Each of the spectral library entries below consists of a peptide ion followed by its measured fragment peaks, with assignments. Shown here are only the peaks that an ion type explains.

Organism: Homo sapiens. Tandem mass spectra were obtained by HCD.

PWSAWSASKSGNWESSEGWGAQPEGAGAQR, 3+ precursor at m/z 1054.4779
• 159.092=101 (W immonium)
• 175.119=40 (y1)
• 256.145=149 (a2)
• 284.140=210 (b2)
• 353.161=46 (b3-H2O)
• 371.172=113 (b3)
• 393.200=62 (y8 2+)
• 424.199=96 (b4-H2O)
• 431.237=99 (y4)
• 442.210=97 (b4)
• 448.225=42 (y9-H2O 2+)
• 559.296=171 (y6)
• 600.293=82 (a5)
• 628.289=78 (b5)
• 688.337=51 (y7)
• 715.323=49 (b6)
• 785.392=999 (y8)
• 896.422=44 (y9-NH3)
• 913.451=172 (y9)
• 984.487=136 (y10)
• 1041.510=417 (y11)
• 1189.027=66 (b22 2+)
• 1227.591=63 (y12)
• 1267.579=78 (y25 2+)
• 1284.610=149 (y13)
• 1360.615=60 (y26 2+)
• 1396.639=53 (y14-NH3)
• 1439.645=80 (y28 2+)
• 1587.721=66 (y16)
How sure: 0.99